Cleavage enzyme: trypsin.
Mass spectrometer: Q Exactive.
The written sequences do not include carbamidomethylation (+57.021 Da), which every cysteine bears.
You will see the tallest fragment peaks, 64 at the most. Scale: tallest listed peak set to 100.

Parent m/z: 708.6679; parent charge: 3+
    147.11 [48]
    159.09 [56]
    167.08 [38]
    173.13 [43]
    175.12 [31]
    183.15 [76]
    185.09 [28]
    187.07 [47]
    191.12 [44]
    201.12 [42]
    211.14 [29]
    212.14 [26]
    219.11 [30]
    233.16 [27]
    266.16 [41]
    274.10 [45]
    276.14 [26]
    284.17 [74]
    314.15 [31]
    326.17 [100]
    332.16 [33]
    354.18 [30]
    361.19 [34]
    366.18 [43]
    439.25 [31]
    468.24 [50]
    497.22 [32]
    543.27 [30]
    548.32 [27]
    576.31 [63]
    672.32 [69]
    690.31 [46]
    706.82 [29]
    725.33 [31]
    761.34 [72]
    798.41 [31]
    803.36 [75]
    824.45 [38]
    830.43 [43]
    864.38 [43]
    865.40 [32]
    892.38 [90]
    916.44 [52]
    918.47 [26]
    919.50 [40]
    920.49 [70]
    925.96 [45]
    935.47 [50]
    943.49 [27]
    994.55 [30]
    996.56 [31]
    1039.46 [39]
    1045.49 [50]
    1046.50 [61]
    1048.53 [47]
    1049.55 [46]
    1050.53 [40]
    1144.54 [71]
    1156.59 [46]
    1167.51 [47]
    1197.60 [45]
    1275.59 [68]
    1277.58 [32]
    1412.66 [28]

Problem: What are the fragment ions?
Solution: 147.11 (y1 +K), 284.17 (y2 +H), 543.27 (y4 +MQ), 672.32 (y5 +E), 803.36 (y6 +M), 916.44 (y7 +I), 1045.49 (y8 +E), 1144.54 (y9 +V), 1275.59 (y10 +M), 1412.66 (y11 +H), 706.82 (y11^2), 925.96 (y15^2), 274.10 (b3 +SGE), 266.16 (y2-H2O), 326.17 (PID internal), 366.18 (DLH internal), 439.25 (PIDL internal), 497.22 (DLHM internal), 576.31 (PIDLH internal), 1046.50 (y8 isotope)

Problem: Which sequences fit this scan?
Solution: SGEPIDLHMVEIMEMQHK
Match confidence: secure, 99%
Lower-ranked matches: none in contention

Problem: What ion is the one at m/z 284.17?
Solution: The peak at m/z 284.17 is assigned to y2, which represents the last 2 residues (HK), charge 1+.

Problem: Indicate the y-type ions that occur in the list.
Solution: y1, y2, y4, y5, y6, y7, y8, y9, y10, y11 and y15.

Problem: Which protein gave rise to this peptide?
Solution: T-complex protein 1 subunit zeta (DPMN_011215, A0A9D4N4L4), residues 182 to 199.

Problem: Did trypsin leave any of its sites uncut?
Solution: It has none.